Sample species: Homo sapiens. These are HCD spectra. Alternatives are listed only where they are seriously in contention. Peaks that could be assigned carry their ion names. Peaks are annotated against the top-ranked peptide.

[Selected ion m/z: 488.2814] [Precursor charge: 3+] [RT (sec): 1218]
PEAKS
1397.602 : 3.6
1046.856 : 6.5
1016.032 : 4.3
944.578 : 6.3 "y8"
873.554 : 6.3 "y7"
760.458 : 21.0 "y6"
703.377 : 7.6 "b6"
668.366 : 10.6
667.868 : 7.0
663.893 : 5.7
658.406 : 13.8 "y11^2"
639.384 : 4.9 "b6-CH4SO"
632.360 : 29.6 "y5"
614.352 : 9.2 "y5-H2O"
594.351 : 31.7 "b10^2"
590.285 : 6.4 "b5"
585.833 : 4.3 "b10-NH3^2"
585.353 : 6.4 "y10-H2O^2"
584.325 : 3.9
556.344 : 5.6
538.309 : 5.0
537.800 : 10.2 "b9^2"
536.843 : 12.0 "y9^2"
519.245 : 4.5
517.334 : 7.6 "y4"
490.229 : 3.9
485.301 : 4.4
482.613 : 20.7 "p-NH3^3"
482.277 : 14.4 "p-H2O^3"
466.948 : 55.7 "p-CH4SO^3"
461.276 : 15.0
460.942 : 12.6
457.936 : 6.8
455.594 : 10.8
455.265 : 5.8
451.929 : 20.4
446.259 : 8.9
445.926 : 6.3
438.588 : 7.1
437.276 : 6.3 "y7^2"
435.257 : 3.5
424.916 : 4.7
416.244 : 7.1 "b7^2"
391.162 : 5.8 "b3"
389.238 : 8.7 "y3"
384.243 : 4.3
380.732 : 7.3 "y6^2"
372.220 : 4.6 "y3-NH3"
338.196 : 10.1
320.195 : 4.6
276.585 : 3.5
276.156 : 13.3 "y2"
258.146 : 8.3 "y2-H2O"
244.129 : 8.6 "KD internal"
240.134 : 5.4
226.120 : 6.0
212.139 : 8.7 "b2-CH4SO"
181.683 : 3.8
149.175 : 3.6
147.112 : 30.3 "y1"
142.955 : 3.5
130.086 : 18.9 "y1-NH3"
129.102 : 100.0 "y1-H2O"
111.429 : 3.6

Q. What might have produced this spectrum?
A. M(ox)KDKALKDKIEK
Est. probability: 99%
Close rivals: nothing close

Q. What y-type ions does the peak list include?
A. y1, y2, y3, y4, y5, y6, y7, y8, y9 and y11.

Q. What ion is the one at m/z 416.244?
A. m/z 416.244 is identified as b7^2, representing the first 7 residues (MKDKALK), charge 2+.